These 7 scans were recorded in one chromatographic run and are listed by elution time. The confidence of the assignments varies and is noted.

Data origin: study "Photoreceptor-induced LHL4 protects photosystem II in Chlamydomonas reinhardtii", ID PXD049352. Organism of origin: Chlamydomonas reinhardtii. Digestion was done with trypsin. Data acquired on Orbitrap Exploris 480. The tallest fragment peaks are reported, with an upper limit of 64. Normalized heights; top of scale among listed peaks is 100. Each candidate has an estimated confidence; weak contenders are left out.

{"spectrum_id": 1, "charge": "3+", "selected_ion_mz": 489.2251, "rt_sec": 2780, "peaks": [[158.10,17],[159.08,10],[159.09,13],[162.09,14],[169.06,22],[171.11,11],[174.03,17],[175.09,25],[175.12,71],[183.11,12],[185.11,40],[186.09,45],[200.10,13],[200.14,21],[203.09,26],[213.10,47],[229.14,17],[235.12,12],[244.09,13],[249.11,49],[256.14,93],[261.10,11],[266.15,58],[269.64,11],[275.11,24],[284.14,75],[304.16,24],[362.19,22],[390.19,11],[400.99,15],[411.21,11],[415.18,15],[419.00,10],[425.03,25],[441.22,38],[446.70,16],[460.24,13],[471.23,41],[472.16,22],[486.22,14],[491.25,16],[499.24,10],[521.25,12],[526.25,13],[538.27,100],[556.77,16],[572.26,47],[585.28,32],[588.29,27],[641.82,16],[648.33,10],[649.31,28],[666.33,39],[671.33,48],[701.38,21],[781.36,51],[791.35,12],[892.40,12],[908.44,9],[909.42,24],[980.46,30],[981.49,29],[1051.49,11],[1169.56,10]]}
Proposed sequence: (+26)-AWMAAQDQPHER
Est. probability: 85%
Calculated monoisotopic mass: 1464.6568 Da
Peak annotations: y(1) +R (175.12) | y(2) +E (304.16) | y(3) +H (441.22) | y(4) +P (538.27) | y(4)++ (269.64) | y(5) +Q (666.33) | y(6) +D (781.36) | y(7) +Q (909.42) | y(8) +A (980.46) | y(9) +A (1051.49) | y(9)++ (526.25) | b(2) +(+26)-AW (284.14) | b(3) +M (415.18) | b(4) +A (486.22) | y(4)-NH3 (521.25) | y(5)-H2O (648.33) | y(5)-NH3 (649.31) | y(7)-NH3 (892.40) | y(7)-NH3++ (446.70) | a(2) (256.14) | int(MA-CO) (175.09) | int(AQ) (200.10) | int(MA) (203.09) | int(PH) (235.12) | int(QD) (244.09) | Imm-W (159.09)

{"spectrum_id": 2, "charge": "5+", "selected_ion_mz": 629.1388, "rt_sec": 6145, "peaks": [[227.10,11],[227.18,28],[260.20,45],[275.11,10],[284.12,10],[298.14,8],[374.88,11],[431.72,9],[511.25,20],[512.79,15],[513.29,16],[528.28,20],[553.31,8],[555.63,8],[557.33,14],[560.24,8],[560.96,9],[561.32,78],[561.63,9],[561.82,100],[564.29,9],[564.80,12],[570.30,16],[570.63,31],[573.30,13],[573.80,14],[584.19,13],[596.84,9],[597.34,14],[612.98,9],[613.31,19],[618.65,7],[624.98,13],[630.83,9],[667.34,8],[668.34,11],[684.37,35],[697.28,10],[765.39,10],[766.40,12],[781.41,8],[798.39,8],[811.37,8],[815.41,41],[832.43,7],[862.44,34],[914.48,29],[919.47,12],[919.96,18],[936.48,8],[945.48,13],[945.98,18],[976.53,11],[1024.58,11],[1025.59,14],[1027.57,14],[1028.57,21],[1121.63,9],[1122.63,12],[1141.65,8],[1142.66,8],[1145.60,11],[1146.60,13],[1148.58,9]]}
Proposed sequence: KGDLNVGMVLILPEGFELAPPDRVPAEIK plus an aluminium ion in place of three protons (+23.958 Da), site not determined
Est. probability: 40%
Peak annotations: y(2) +IK (260.20) | y(5) +PAE (557.33) | y(9) (1024.58) | y(9)++ (512.79) | y(10) +P (1121.63) | y(10)++ (561.32) | y(11)++ +A (596.84) | b(5) (528.28) | b(7) +VG (684.37) | b(8) +M (815.41) | b(9) +V (914.48) | b(10) +L (1027.57) | b(24)+++ (862.44) | b(3)-NH3 (284.12) | b(5)-NH3 (511.25) | b(7)-NH3 (667.34) | b(11)-H2O (1122.63) | b(11)-H2O++ (561.82) | int(PE) (227.10) | int(LI) (227.18) | int(PAE) (298.14) | int(PEGFE(al)) (584.19) | int(PEGFE(al)L) (697.28) | y(9)++ M+1 (513.29) | y(9) M+1 (1025.59)

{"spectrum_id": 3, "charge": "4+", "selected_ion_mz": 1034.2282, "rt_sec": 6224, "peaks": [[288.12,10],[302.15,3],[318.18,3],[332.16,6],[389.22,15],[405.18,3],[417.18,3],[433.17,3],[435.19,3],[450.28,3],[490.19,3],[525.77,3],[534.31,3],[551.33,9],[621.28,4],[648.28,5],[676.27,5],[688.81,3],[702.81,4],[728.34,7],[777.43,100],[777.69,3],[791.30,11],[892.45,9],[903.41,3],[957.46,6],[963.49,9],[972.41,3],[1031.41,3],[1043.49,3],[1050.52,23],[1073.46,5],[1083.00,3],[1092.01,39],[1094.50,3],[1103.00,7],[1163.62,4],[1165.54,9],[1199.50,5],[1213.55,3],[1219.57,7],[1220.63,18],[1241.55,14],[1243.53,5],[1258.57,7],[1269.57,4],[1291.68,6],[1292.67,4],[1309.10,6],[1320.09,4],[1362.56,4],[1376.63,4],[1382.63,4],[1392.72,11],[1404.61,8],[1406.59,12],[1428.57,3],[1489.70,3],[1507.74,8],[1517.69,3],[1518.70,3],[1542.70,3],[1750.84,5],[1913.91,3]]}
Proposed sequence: FLGPFSEGDTPAYLTGEFPGDYGWDTAGLSADPETFKR plus a sodium ion in place of a proton (+21.982 Da), site not determined
Est. probability: 90%
Peak annotations: y(3) +FKR (450.28) | y(4) +T (551.33) | y(6) +PE (777.43) | y(6)++ (389.22) | y(7) +D (892.45) | y(8) +A (963.49) | y(9) +S (1050.52) | y(9)++ (525.77) | y(10) +L (1163.62) | y(11) +G (1220.63) | y(12) +A (1291.68) | y(13) +T (1392.72) | y(14) +D (1507.74) | y(16) +GW (1750.84) | y(17) +Y (1913.91) | y(17)++ (957.46) | y(19)++ +GD (1043.49) | y(20)++ +P (1092.01) | y(20)+++ (728.34) | y(21)++ +F (1165.54) | y(23)++ +GE (1258.57) | y(24)++ +T (1309.10) | b(3) +FLG (318.18) | b(9) (972.41) | b(10) +T (1073.46) | b(12) +PA (1241.55) | b(13) +Y (1404.61) | b(14) +L (1517.69) | y(4)-NH3 (534.31) | y(20)-H2O++ (1083.00) | a(12) (1213.55) | a(14) (1489.70) | int(TGE) (288.12) | int(GPF) (302.15) | int(PFS) (332.16) | int(FPGD) (417.18) | int(PGDY) (433.17) | int(TGEF) (435.19) | int(PGDYG) (490.19) | int(PGDYGW) (676.27) | b(14) M+1 (1518.70)

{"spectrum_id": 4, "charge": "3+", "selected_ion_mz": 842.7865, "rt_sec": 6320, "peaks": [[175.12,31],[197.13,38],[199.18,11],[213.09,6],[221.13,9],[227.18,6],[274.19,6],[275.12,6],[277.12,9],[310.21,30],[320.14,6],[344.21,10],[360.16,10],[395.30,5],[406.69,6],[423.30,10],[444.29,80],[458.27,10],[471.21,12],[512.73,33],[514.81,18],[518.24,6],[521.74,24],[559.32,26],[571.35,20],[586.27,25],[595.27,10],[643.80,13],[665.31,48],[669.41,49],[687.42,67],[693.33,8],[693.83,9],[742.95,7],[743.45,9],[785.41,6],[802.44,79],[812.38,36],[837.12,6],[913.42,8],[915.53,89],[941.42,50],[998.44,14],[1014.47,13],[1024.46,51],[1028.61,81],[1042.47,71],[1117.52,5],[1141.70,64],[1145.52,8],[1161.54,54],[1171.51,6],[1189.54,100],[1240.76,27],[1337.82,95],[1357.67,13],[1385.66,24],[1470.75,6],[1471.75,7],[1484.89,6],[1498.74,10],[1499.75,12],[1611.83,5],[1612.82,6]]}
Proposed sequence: RM(diox)PTFFETFPVLLLDKDGIVR
Est. probability: 85%
Calculated monoisotopic mass: 2525.3352 Da
Peak annotations: y(1) +R (175.12) | y(2) +V (274.19) | y(4) +GI (444.29) | y(5) +D (559.32) | y(6) +K (687.42) | y(6)++ (344.21) | y(7) +D (802.44) | y(8) +L (915.53) | y(8)++ (458.27) | y(9) +L (1028.61) | y(9)++ (514.81) | y(10) +L (1141.70) | y(10)++ (571.35) | y(11) +V (1240.76) | y(12) +P (1337.82) | y(12)++ (669.41) | y(13) +F (1484.89) | y(13)++ (742.95) | b(2) +RM(diox) (320.14) | b(4) +PT (518.24) | b(5) +F (665.31) | b(6) +F (812.38) | b(6)++ (406.69) | b(7) +E (941.42) | b(7)++ (471.21) | b(8) +T (1042.47) | b(8)++ (521.74) | b(9) +F (1189.54) | b(9)++ (595.27) | b(10)++ +P (643.80) | b(11) +V (1385.66) | b(11)++ (693.33) | b(12) +L (1498.74) | b(13) +L (1611.83) | y(7)-NH3 (785.41) | b(8)-H2O (1024.46) | b(8)-H2O++ (512.73) | b(9)-H2O++ (586.27) | a(7) (913.42) | a(8) (1014.47) | a(9) (1161.54) | a(11) (1357.67) | a(12) (1470.75) | p-NH3+++ (837.12) | int(PV) (197.13) | int(LL-CO) (199.18) | int(LL) (227.18) | int(FE) (277.12) | int(PVL) (310.21) | int(PVLL) (423.30) | b(11)++ M+1 (693.83) | y(13)++ M+1 (743.45) | a(12) M+1 (1471.75) | b(12) M+1 (1499.75) | b(13) M+1 (1612.82)

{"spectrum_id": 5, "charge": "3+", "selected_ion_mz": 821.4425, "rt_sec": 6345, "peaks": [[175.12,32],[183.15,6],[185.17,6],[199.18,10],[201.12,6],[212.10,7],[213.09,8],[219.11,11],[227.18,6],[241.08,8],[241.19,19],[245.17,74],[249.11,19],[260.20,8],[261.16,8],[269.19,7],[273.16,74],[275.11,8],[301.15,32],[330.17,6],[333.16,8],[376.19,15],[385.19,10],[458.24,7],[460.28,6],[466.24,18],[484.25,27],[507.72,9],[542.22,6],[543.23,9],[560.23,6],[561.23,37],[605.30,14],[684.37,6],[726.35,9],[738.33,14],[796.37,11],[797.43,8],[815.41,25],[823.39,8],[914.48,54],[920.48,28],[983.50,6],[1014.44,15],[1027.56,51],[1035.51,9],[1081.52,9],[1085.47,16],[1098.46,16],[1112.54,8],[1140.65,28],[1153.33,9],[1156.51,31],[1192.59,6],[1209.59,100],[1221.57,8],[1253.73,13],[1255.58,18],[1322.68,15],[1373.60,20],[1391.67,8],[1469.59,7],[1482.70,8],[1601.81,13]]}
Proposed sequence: KGDLNVGMVLILPE(-h2o)GFELAPPDR
Est. probability: 35%
Competing matches: KGDLNVGMVLILPEGFE(-h2o)LAPPDR, probability 35%; KGDLNVGMVLILPEGFELAPPD(-h2o)R, probability 5%
Peak annotations, taking the likeliest candidate: y(1) +R (175.12) | y(4) +PPD (484.25) | y(7) +ELA (797.43) | y(10) +E(-h2o)GF (1112.54) | y(11) +P (1209.59) | y(11)++ (605.30) | y(12) +L (1322.68) | b(3) +KGD (301.15) | b(7) (684.37) | b(8) +M (815.41) | b(9) +V (914.48) | b(10) +L (1027.56) | b(11) +I (1140.65) | b(12) +L (1253.73) | y(4)-H2O (466.24) | y(9)-H2O (983.50) | int(LI-CO) (199.18) | int(PD) (213.09) | int(LI) (227.18) | int(PE(-h2o)GFE) (542.22)

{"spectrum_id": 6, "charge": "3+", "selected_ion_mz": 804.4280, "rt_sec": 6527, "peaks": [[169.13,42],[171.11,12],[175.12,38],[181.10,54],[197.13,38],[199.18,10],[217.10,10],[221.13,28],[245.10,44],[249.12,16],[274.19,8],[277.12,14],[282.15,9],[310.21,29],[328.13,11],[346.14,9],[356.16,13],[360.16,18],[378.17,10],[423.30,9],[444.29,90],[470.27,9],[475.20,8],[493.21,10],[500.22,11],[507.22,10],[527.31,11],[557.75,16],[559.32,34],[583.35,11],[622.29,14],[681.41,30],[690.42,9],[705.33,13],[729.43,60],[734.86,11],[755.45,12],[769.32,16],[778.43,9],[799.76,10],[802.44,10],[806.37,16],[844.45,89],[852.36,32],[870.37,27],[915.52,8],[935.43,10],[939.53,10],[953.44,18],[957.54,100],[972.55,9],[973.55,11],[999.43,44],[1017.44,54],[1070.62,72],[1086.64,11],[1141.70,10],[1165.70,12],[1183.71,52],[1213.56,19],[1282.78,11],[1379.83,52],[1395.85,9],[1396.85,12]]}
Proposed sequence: none found

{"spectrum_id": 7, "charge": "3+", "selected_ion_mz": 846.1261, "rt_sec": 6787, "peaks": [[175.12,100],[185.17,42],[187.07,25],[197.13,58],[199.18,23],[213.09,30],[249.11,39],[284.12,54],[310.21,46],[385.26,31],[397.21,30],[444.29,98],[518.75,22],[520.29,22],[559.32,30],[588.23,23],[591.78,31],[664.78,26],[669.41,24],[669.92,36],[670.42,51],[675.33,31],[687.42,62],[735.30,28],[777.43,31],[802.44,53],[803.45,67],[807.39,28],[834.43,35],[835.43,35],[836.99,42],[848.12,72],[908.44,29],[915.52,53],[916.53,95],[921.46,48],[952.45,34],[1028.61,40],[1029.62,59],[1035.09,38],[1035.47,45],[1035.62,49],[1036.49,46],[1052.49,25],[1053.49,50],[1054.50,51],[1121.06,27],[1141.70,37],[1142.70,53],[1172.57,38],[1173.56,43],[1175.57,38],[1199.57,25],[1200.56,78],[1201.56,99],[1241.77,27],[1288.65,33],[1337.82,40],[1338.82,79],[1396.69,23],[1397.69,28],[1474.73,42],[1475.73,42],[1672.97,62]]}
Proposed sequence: (ac)-RMPTFFETFPVLLLDKDGIVR
Est. probability: 80%
Peak annotations: y(1) +R (175.12) | y(4) +GIV (444.29) | y(5) +D (559.32) | y(6) +K (687.42) | y(7) +D (802.44) | y(8) +L (915.52) | y(9) +L (1028.61) | y(10) +L (1141.70) | y(12) +PV (1337.82) | y(12)++ (669.41) | b(5) (675.33) | b(8) +FET (1052.49) | b(9) +F (1199.57) | b(8)-NH3 (1035.47) | b(9)-NH3++ (591.78) | int(PVL) (310.21) | y(12)++ M+1 (669.92) | y(12)++ M+2 (670.42)